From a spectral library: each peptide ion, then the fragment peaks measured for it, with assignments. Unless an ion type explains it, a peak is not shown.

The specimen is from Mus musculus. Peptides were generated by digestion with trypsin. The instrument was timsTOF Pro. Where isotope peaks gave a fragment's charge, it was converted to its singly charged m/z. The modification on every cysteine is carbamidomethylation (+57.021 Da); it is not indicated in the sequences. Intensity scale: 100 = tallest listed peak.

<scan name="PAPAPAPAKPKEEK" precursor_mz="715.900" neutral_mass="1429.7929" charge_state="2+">
<mzs>297.19 387.18 533.29 630.34 758.44 829.48 926.53 997.57 1094.61 1165.66 1262.70 1430.79</mzs>
<intensities>10 5 5 40 8 7 73 9 100 33 88 99</intensities>
<ann>"internal PAK" "y3-H2O" "y4" "y5" "y6" "y7" "y8" "y9" "y10" "y11" "y12" "precursor"</ann>
</scan>
Assignment confidence: 0.99